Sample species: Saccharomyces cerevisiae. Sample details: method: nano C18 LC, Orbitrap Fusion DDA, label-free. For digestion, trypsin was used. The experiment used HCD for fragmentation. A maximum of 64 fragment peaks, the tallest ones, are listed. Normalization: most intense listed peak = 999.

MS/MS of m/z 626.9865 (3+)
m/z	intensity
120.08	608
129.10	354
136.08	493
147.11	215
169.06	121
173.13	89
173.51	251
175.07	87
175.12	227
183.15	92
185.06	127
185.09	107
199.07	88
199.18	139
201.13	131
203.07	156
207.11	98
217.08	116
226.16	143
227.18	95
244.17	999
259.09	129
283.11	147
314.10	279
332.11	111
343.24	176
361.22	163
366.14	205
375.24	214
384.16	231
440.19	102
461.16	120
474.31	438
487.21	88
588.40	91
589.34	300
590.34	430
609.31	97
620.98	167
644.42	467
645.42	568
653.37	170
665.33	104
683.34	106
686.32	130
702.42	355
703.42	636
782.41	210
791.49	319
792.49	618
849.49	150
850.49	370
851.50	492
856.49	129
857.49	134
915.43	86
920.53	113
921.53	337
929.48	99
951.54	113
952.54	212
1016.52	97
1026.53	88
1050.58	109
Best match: QTSGKPTYSFEYFVPK
Probability: 90%
Not ruled out: none in contention
Theoretical neutral mass: 1877.9200 Da
Precursor mass error: +9.4 ppm
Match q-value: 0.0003
Source protein: Methylenetetrahydrofolate reductase 2 (MET13, P53128)
Stretches of unproven order: Q1-Y8, Y12-F13
Interpreted peaks:
| m/z | ion |
|---|---|
| 120.08 | F immonium |
| 129.10 | y1-H2O+ |
| 136.08 | Y immonium |
| 147.11 | y1+ |
| 226.16 | y2-H2O+ |
| 244.17 | y2+ |
| 343.24 | y3+ |
| 440.19 | internal-FEY |
| 620.98 | prec-H2O+++ |
| 653.37 | y5+ |
| 683.34 | b7-NH3+ |
| 686.32 | b12-H2O++ |
| 782.41 | y6+ |
| 929.48 | y7+ |
| 1016.52 | y8+ |